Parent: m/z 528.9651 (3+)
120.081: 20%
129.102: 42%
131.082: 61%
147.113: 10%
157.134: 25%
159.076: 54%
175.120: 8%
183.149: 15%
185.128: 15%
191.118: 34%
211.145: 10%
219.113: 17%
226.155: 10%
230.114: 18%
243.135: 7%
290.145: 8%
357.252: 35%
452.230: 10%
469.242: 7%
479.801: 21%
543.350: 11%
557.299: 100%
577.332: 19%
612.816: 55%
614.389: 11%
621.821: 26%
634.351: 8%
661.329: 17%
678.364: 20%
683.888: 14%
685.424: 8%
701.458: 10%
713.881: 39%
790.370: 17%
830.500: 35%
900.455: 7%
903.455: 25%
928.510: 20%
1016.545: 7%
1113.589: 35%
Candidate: AFVNPKN(deam)GAAASVPLK, probability 95%
Elemental formula: C72H117N19O21 | Theoretical neutral mass: 1583.8671 Da | Bonds covered: 9 of 15 | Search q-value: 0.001 | Source protein: DUF1573 domain-containing protein (Celly_0128, F0RG03) | Protein's organism: Cellulophaga lytica | Order taken from the database: A1-F2, P5-K6, N7-A9, S12-V13, P14-L15
Peak identities:
120.081: 20% <F immonium>
129.102: 42% <y1-H2O+>
131.082: 61% <none>
147.113: 10% <y1+>
157.134: 25% <none>
159.076: 54% <none>
175.120: 8% <none>
183.149: 15% <none>
185.128: 15% <none>
191.118: 34% <a2+>
211.145: 10% <none>
219.113: 17% <b2+>
226.155: 10% <none>
230.114: 18% <int(AAS)>
243.135: 7% <none>
290.145: 8% <none>
357.252: 35% <y3+>
452.230: 10% <none>
469.242: 7% <int(PKN(deam)GA)>
479.801: 21% <none>
543.350: 11% <y5+>
557.299: 100% <none>
577.332: 19% <y12++>
612.816: 55% <none>
614.389: 11% <y6+>
621.821: 26% <none>
634.351: 8% <y13++>
661.329: 17% <none>
678.364: 20% <none>
683.888: 14% <y14++>
685.424: 8% <y7+>
701.458: 10% <none>
713.881: 39% <none>
790.370: 17% <none>
830.500: 35% <none>
900.455: 7% <b9+>
903.455: 25% <none>
928.510: 20% <y10+>
1016.545: 7% <none>
1113.589: 35% <none>

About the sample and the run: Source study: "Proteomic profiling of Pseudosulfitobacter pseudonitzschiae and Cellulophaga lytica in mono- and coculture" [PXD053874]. Species in the dataset: Cellulophaga lytica and Pseudosulfitobacter pseudonitzschiae. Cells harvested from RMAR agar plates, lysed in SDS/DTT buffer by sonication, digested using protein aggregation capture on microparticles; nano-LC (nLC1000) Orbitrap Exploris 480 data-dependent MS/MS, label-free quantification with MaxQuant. Proteins were cut into peptides with trypsin. Instrument: Orbitrap Exploris 480; fragmentation: HCD.